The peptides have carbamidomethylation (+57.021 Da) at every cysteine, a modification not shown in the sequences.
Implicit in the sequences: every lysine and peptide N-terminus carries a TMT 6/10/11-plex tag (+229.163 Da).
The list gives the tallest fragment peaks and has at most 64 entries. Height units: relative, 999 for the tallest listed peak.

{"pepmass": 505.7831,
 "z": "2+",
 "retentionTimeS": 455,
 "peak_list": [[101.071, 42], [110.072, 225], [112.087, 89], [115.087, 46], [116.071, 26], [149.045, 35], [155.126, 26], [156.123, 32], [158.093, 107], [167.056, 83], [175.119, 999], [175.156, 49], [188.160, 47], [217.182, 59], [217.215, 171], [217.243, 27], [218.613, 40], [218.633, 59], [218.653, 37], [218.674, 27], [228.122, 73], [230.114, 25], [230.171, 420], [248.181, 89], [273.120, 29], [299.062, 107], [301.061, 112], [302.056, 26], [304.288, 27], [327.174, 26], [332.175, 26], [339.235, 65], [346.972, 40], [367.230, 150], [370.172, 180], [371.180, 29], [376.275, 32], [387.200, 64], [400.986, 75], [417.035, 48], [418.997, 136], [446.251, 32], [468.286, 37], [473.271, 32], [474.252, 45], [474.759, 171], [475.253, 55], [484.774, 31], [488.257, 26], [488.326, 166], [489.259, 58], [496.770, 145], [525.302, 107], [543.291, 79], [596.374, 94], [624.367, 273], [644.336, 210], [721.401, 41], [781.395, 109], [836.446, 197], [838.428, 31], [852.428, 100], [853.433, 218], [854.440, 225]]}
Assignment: HTGVPDR
P(correct): 0.98
Alternative assignments: none
PTMs: only the fixed ones
Molecular formula: C40[13C]4H72N13[15N]O13
Theoretical neutral mass: 1009.5508 Da
Precursor error: +0.9 ppm
Share of listed intensity explained: 51%
Residues whose order the peaks leave open: P5-D6
Peak identities: y1 = 175.119, y3 = 387.200, y5 = 543.291, y6 = 644.336, b1 = 367.230, b3 = 525.302, b4 = 624.367, b6 = 836.446, y1-NH3 = 158.093, y2-NH3 = 273.120, y3-NH3 = 370.172, a1 = 339.235, a4 = 596.374, imm. H = 110.072, imm. R-NH3 = 112.087, tag ion = 230.171

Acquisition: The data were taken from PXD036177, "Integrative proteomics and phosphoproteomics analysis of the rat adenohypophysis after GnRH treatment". Taxonomy: Rattus norvegicus. Sample conditions: material: adenohypophysis; multiplexed conditions: negative control and GnRH (gonadorelin) treated. Peptides were generated by digestion with trypsin. Instrument used: Q Exactive HF. Fragmentation used: HCD.